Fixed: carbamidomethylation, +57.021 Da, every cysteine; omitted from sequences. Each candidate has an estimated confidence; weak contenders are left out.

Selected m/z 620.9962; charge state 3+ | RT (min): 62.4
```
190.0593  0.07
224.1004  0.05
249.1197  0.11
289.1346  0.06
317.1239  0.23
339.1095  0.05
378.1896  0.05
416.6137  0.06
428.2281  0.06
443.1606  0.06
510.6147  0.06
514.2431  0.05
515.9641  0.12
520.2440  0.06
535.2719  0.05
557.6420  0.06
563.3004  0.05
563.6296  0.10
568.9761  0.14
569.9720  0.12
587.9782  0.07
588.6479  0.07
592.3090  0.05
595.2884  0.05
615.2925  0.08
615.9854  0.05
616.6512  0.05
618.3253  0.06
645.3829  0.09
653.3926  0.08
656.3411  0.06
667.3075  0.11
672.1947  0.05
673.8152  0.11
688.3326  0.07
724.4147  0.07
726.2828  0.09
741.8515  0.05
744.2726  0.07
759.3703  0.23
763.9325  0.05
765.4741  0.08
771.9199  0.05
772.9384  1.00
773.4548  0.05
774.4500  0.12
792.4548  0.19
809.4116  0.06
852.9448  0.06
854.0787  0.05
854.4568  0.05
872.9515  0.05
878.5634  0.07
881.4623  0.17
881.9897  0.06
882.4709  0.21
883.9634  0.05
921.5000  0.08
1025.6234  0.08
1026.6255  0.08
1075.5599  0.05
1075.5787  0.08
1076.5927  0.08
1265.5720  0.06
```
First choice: VGCPGDHLFLLNHILR (probable)
PTMs: only the fixed ones; Chemical formula: C84H133N25O21S; Monoisotopic mass: 1859.9829 Da; Bonds covered: 7 of 15; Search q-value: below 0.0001; Organism: Homo sapiens; Neutral mass: 1859.967 Da; Order not fixed by the main ion series: G5-L8, L11-R16
Identified fragments:
772.94: y13^2
317.12: b3
881.46: y15^2
765.47: y6
1025.62: y8
1026.63: y8 isotope
724.41: y12^2
878.56: y7
587.98: y15^3
289.13: a3
852.94: y14^2
763.93: y13-H2O^2
872.95: y15-NH3^2

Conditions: Organism of origin: Homo sapiens. Recorded for this sample: material: esophagogastric junction tissue. The digestion used trypsin. Mass spectrometer used: autoflex.